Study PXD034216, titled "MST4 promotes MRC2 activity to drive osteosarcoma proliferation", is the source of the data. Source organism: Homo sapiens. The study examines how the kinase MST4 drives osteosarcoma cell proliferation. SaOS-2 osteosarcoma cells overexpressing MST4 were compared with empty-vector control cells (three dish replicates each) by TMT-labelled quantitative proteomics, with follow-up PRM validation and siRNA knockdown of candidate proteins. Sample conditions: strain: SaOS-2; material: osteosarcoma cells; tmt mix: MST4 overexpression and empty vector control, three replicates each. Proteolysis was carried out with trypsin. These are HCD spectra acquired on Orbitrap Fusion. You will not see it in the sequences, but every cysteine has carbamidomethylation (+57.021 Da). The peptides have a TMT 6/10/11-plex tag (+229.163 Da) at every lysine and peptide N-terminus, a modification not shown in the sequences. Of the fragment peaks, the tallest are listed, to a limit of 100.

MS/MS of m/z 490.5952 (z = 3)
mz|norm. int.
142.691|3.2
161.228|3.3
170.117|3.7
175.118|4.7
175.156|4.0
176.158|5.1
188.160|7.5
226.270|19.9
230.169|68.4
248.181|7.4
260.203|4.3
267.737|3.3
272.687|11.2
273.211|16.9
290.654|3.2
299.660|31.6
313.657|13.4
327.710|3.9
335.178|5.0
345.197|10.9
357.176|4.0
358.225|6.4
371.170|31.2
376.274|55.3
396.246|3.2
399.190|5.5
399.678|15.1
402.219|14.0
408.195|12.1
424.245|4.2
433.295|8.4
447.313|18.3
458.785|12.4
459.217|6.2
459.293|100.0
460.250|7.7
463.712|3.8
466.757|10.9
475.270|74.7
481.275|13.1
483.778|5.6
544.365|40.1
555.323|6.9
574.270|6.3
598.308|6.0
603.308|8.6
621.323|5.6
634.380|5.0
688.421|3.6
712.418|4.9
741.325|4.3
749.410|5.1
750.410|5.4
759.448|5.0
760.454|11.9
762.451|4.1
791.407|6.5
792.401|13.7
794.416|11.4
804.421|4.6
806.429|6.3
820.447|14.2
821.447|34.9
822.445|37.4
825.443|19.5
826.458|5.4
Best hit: GDSHN[Deamidated]GQPAK, secure
PTMs: deamidation on N5; Calculated monoisotopic mass: 1468.7676 Da; Backbone bonds with an ion: 7 of 9; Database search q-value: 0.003; Precursor neutral mass: 1468.764 Da; Stretches of unproven order: G1-D2, S3-H4
Fragment assignments: 230.169 (tag ion), 272.687 (y3^2), 313.657 (b4^2), 371.170 (b5^2), 376.274 (y1), 399.678 (b6^2), 402.219 (b2), 447.313 (y2), 463.712 (b7^2), 544.365 (y3), 712.418 (y5-NH3), 741.325 (b5)